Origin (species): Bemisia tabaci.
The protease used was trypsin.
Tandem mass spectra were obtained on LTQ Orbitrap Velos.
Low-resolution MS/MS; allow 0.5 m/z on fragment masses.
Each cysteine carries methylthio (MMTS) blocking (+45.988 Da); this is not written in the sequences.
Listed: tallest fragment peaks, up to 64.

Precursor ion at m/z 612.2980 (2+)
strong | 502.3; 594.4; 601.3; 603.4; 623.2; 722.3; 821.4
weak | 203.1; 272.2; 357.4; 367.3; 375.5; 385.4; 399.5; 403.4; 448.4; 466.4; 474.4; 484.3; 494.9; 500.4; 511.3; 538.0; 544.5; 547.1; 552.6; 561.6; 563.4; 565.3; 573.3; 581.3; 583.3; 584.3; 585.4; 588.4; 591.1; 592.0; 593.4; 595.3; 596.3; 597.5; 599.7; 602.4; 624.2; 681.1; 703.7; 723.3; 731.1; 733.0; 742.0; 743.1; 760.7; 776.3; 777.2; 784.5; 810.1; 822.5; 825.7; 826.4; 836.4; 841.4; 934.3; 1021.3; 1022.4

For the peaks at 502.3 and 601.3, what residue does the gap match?
They sit 99.0 apart, and that matches valine (V) (residue mass 99.1).

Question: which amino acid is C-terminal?
The residue is arginine (R).

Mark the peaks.
623.2 = y5 | 722.3 = y6 +V | 821.4 = y7 +V | 1021.3 = y9 +SL | 511.3 = y9²⁺ | 203.1 = b2 +TT | 502.3 = b5 +SLV | 601.3 = b6 +V | 272.2 = b3-H2O | 484.3 = b5-H2O | 583.3 = b6-H2O | 573.3 = a6 | 603.4 = p-H2O²⁺ | 584.3 = b6-H2O iso1 | 602.4 = b6 iso1 | 624.2 = y5 iso1 | 723.3 = y6 iso1 | 822.5 = y7 iso1 | 1022.4 = y9 iso1

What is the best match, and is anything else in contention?
  TTSLVVPCAMR (prob. 0.99)